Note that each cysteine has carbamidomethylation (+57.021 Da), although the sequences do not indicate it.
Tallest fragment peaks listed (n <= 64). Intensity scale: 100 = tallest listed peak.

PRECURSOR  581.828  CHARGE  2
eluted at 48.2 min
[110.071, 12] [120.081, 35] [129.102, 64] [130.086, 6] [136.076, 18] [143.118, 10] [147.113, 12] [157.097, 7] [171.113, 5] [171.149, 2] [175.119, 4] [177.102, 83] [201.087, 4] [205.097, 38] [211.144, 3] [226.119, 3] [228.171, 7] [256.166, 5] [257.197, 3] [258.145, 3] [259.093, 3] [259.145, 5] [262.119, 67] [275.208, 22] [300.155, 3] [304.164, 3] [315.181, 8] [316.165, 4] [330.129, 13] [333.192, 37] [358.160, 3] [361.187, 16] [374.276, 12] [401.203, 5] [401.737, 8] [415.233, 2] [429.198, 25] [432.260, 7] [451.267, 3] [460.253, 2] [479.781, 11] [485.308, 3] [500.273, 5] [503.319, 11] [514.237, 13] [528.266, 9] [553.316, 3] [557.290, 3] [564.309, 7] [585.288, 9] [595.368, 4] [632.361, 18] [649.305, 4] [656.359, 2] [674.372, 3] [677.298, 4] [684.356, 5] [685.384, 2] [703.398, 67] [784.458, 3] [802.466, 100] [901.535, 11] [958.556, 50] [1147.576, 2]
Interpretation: GFGVVAEEVKK (99%)
Modifications: none
Calculated monoisotopic mass: 1161.6394 Da
Backbone bonds with an ion: 10 of 10
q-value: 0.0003
Order taken from the database: none
Annotated peaks:
[110.071, 12][unassigned] [120.081, 35][immonium F] [129.102, 64][y1-H2O] [130.086, 6][y1-NH3] [136.076, 18][unassigned] [143.118, 10][int(VA-CO)] [147.113, 12][y1] [157.097, 7][int(GV)] [171.113, 5][int(VA)] [171.149, 2][unassigned] [175.119, 4][unassigned] [177.102, 83][a2] [201.087, 4][int(AE)] [205.097, 38][b2] [211.144, 3][unassigned] [226.119, 3][unassigned] [228.171, 7][int(VK)] [256.166, 5][int(GVV)] [257.197, 3][y2-H2O] [258.145, 3][unassigned] [259.093, 3][int(EE)] [259.145, 5][unassigned] [262.119, 67][b3] [275.208, 22][y2] [300.155, 3][int(VAE)] [304.164, 3][int(FGV)] [315.181, 8][unassigned] [316.165, 4][unassigned] [330.129, 13][int(AEE)] [333.192, 37][a4] [358.160, 3][int(EEV)] [361.187, 16][b4] [374.276, 12][y3] [401.203, 5][unassigned] [401.737, 8][y7 2+] [415.233, 2][unassigned] [429.198, 25][int(VAEE)] [432.260, 7][a5] [451.267, 3][y8 2+] [460.253, 2][b5] [479.781, 11][y9 2+] [485.308, 3][y4-H2O] [500.273, 5][unassigned] [503.319, 11][y4] [514.237, 13][unassigned] [528.266, 9][unassigned] [553.316, 3][y10 2+] [557.290, 3][unassigned] [564.309, 7][unassigned] [585.288, 9][unassigned] [595.368, 4][unassigned] [632.361, 18][y5] [649.305, 4][unassigned] [656.359, 2][unassigned] [674.372, 3][unassigned] [677.298, 4][unassigned] [684.356, 5][unassigned] [685.384, 2][y6-H2O] [703.398, 67][y6] [784.458, 3][y7-H2O] [802.466, 100][y7] [901.535, 11][y8] [958.556, 50][y9] [1147.576, 2][unassigned]

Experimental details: For digestion, trypsin was used. Mass spectrometer: Orbitrap Exploris 480. Fragmentation method: HCD.